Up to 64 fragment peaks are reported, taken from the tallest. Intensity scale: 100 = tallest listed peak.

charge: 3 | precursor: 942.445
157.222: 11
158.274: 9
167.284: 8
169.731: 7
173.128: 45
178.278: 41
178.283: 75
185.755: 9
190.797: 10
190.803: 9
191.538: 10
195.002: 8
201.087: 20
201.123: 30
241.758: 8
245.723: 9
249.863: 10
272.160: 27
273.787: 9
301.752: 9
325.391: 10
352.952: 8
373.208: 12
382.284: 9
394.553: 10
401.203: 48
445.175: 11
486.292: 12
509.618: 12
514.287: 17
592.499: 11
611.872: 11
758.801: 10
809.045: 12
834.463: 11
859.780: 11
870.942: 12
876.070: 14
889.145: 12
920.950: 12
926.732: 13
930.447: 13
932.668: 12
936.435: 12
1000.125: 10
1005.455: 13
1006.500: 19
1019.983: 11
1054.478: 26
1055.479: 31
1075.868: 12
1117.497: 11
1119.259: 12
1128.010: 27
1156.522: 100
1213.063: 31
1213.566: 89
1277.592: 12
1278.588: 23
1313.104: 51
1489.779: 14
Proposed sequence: SLAEIGFTEEIEETGHTFEENAIMK
Posterior probability: 90%
Other contenders: nothing close
Formula: C123H189N29O45S | Theoretical neutral mass: 2824.3113 Da | Matched intensity: 39% | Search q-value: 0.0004 | Protein match: dITP/XTP pyrophosphatase (ysnA, P94558) | Protein positions: 33-57
Fragment matches: 173.128 a2 | 201.123 b2 | 272.160 b3 | 373.208 a4 | 401.203 b4 | 486.292 a5 | 514.287 b5 | 936.435 parent-H2O^3 | 1054.478 y18^2 | 1128.010 y19^2 | 1156.522 y20^2 | 1213.063 y21^2 | 1277.592 y22^2 | 1313.104 y23^2

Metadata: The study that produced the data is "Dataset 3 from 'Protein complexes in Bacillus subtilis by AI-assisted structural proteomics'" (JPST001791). Organism: Bacillus subtilis subsp. subtilis str. 168. For digestion, trypsin was used. The measurements were made on Orbitrap Fusion Lumos.